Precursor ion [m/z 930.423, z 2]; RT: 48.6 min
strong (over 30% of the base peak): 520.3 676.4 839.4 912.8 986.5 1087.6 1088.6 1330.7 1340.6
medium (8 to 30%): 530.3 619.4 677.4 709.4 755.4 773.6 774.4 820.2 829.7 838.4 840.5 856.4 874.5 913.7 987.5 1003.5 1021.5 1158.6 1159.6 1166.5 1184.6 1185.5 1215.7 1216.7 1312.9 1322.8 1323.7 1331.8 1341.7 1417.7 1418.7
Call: AIEESN(+0.98)GATFYGVGNSSR (95%)
Modified residues: deamidation on N6 | Formula: C78H118N22O31 | Theoretical neutral mass: 1858.8333 Da | Cleavages seen: 11 of 17 | Organism: Butyrivibrio fibrisolvens | Neutral mass: 1858.831 Da | Order not shown by the fragments: A1-I2, G14-R18
Peak assignments:
520.3 → y5
530.3 → b5
619.4 → y6
676.4 → y7
677.4 → y7 M+1
709.4 → y14²⁺
755.4 → b8-H2O
838.4 → y16²⁺
839.4 → y8
840.5 → y8 M+1
856.4 → b9-H2O
874.5 → b9
986.5 → y9
987.5 → y9 M+1
1003.5 → b10-H2O
1021.5 → b10
1087.6 → y10
1088.6 → y10 M+1
1158.6 → y11
1159.6 → y11 M+1
1166.5 → b11-H2O
1184.6 → b11
1185.5 → b11 M+1
1215.7 → y12
1216.7 → y12 M+1
1330.7 → y13
1331.8 → y13 M+1
1340.6 → b13
1341.7 → b13 M+1
1417.7 → y14
1418.7 → y14 M+1

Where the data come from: Sample details: medium: YCFA medium. Protease: trypsin. Acquired with CID fragmentation. Low-resolution MS/MS; allow 0.5 m/z on fragment masses.